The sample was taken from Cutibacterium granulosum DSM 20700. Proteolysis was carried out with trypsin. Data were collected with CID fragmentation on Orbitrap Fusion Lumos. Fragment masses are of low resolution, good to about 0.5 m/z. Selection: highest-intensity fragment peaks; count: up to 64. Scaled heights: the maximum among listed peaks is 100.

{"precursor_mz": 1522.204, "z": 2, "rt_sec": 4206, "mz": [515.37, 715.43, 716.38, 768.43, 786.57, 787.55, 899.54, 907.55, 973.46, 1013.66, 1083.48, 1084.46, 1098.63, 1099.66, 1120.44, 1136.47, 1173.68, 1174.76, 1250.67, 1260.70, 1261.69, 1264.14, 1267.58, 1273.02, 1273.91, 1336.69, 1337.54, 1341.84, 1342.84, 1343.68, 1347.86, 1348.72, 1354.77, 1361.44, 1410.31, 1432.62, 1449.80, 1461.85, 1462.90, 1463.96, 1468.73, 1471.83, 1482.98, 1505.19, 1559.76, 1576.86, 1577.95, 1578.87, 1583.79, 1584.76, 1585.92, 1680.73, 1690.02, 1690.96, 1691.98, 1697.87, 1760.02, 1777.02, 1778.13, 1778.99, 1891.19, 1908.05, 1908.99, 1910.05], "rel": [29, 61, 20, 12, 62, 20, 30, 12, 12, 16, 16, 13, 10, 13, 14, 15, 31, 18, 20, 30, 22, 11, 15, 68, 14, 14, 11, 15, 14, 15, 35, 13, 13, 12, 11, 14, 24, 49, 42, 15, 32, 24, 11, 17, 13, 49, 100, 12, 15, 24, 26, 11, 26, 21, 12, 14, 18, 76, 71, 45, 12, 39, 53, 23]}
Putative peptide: INASNPC(+57.02)SEYMSLDNSSC(+57.02)NLASLNLLR (secure, 99%)
Modified residues: carbamidomethylation on C7 and carbamidomethylation on C18; Calculated monoisotopic mass: 3042.3845 Da; Explained intensity: 59%; Source protein: Vitamin B12-dependent ribonucleotide reductase (H641_01046, U1FF72); Residues: 355-381; Taxon: Cutibacterium granulosum; Neutral mass: 3042.393 Da; Order not shown by the fragments: I1-N5, P6-E9, S22-L23, N24-R27
Peaks accounted for:
515.37  y4
715.43  y6
786.57  y7
899.54  y8
1013.66  y9
1173.68  y10
1260.70  y11
1347.86  y12
1461.85  y13
1576.86  y14
1690.02  y15
1777.02  y16
1908.05  y17
1273.02  y22²⁺
973.46  b9
1136.47  b10
1267.58  b11
1250.67  b11-NH3
1336.69  b12-H2O
716.38  y6 M+1
787.55  y7 M+1
1174.76  y10 M+1
1261.69  y11 M+1
1348.72  y12 M+1
1462.90  y13 M+1
1690.96  y15 M+1
1778.13  y16 M+1
1908.99  y17 M+1